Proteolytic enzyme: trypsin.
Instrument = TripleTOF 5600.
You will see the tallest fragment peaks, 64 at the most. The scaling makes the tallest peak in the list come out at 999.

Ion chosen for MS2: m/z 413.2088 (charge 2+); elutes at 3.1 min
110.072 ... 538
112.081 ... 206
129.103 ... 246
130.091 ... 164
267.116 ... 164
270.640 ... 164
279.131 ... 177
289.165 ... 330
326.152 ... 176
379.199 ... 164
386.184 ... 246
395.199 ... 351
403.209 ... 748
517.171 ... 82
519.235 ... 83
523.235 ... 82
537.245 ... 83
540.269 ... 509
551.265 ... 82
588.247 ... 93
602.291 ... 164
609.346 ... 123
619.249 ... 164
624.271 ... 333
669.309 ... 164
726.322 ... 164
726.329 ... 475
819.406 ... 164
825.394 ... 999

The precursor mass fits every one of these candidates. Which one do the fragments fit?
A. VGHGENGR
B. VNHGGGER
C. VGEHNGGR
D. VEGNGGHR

Select C (VGEHNGGR). Ion types: b and y; matched: 3 for A, 2 for B, 8 for C and 4 for D.

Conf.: 90%
Fragment annotation:
  110.072 Imm-H
  129.103 a2
  270.640 y5++
  289.165 y3
  326.152 b7++
  386.184 y4-NH3
  403.209 y4
  519.235 b5-H2O
  523.235 y5-NH3
  537.245 b5
  540.269 y5
  669.309 y6
  726.329 y7